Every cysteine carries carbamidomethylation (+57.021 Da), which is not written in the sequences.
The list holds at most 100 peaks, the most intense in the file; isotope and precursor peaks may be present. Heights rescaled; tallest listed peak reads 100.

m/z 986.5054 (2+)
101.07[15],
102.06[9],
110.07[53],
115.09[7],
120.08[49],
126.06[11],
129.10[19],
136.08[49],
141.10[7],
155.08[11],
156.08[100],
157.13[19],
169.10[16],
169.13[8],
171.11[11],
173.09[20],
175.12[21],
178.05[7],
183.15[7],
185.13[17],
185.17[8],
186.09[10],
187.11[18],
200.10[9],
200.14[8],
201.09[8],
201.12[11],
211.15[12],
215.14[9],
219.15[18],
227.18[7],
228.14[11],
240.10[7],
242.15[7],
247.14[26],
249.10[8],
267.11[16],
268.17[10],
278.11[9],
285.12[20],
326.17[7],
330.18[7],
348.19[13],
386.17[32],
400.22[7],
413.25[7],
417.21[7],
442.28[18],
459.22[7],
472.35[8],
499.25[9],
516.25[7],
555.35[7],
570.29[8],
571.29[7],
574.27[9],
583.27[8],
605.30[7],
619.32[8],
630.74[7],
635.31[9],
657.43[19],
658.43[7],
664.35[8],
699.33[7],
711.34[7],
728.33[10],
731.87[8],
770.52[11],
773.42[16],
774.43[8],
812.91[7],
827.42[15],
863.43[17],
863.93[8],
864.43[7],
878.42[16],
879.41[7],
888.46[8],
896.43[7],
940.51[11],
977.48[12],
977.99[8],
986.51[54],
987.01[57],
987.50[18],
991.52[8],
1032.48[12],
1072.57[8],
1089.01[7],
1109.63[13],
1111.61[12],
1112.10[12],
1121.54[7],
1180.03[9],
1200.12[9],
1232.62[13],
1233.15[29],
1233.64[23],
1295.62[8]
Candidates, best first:
* VFTEQAENLLKEAITEH	firm, 99%
Modified residues: none; Formula: C87H138N22O30; Error: +0.7 ppm; Intensity explained: 43%; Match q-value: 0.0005; Measured neutral mass: 1970.996 Da; Order not fixed by the main ion series: V1-F2, E4-Q5, A6-L9
What each peak is:
156.08	y1
987.01	precursor++ M+1
986.51	precursor++
110.07	Imm-H
120.08	Imm-F
386.17	y3
247.14	b2
285.12	y2
219.15	a2
863.43	y15++
267.11	y2-H2O
827.42	y7
101.07	Imm-Q
348.19	b3
977.48	precursor-H2O++
1032.48	b9
940.51	y8
499.25	y4
102.06	Imm-E
570.29	y5
977.99	precursor-H2O++ M+1
863.93	y15++ M+1
812.91	y14++
699.33	y6
864.43	y15++ M+2
605.30	b5
459.22	b4-H2O
330.18	b3-H2O

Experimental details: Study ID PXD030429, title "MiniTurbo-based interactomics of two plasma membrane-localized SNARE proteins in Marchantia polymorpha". Species: Marchantia polymorpha. The study sets up miniTurbo-based proximity biotin labelling in the liverwort Marchantia polymorpha, using the plasma membrane SNARE proteins MpSYP12A and MpSYP13B as baits. Streptavidin pulldowns are compared with a Myc co-immunoprecipitation approach to identify candidate interactors of each SNARE. Protease for the digest: trypsin. Instrument = Q Exactive; fragmentation = HCD.